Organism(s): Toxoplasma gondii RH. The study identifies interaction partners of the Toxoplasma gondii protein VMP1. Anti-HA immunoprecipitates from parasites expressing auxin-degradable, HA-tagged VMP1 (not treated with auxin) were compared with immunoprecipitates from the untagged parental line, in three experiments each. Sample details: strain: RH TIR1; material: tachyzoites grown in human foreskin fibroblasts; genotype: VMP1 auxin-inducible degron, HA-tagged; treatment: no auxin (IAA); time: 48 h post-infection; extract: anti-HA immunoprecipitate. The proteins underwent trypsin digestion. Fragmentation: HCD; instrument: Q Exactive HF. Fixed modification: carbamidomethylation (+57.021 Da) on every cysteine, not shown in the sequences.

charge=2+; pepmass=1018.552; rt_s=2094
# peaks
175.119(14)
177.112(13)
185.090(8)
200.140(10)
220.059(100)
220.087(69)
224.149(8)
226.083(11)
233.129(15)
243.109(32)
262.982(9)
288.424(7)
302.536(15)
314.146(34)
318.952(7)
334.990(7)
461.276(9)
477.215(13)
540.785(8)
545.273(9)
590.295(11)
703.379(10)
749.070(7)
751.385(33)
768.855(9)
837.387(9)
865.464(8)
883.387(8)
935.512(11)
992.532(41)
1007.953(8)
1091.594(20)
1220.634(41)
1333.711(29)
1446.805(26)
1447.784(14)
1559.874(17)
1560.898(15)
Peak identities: 175.119 y_1, 226.083 b_2-17, 243.109 b_2, 314.146 b_3, 461.276 int. AYLL, 477.215 b_4, 590.295 b_5, 703.379 b_6, 751.385 y_6, 865.464 b_16-17^2, 935.512 y_8, 992.532 y_9, 1091.594 y_10, 1220.634 y_11, 1333.711 y_12, 1446.805 y_13, 1559.874 y_14
Possible sequences:
1) NQAYLLIEVGALPNIHDR 99%
Calculated monoisotopic mass: 2035.0851 Da
Explained intensity: 50%
Bonds covered: 11 of 17
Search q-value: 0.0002
Neutral mass: 2035.089 Da
Stretches of unproven order: N1-Q2, A11-L12, P13-D17